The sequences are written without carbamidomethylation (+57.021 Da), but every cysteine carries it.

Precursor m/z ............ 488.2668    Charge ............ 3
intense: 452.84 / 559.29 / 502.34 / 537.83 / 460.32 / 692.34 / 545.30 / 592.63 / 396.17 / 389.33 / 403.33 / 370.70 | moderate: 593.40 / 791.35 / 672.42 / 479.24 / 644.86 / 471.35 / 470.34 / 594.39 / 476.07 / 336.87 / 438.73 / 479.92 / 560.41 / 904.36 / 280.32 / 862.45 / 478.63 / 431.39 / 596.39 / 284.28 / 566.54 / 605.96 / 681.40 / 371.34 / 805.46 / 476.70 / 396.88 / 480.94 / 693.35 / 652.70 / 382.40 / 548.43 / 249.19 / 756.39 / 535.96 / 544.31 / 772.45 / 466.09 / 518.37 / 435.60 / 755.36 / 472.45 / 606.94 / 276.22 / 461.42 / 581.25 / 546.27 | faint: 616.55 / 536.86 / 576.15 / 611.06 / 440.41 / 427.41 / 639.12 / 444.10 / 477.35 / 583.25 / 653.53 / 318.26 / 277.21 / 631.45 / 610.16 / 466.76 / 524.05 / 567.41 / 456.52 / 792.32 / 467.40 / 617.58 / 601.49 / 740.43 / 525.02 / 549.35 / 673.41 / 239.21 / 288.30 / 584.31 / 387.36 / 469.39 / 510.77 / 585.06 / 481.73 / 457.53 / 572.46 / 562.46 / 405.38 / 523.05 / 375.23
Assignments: y2 = 276.22, y3 = 389.33, y4 = 460.32, y5 = 559.29, y5(2+) = 280.32, y6 = 672.42, y6(2+) = 336.87, b5 = 692.34, b6 = 791.35, b6(2+) = 396.17, b7 = 904.36, b7(2+) = 452.84, b8(2+) = 502.34, b9(2+) = 537.83, b11(2+) = 644.86, y3-H2O = 371.34, y4 isotope = 461.42, y5 isotope = 560.41, y6 isotope = 673.41, b5 isotope = 693.35, b6 isotope = 792.32
What it could be:
- YRPDCVIVAITR: 0.99
Mods: only the fixed ones; Calculated monoisotopic mass: 1461.7762 Da; Intensity explained: 48%; Backbone bonds with an ion: 7 of 11; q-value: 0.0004; Order not shown by the fragments: Y1-C5

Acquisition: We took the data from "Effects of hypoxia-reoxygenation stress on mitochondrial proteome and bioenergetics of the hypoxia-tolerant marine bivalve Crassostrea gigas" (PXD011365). Origin (species): Magallana gigas. Recorded for this sample: material: gill mitochondria; extract: phosphoprotein-enriched mitochondrial proteins. Cleavage enzyme: trypsin. Fragments were measured at unit resolution, so match them within 0.5 m/z.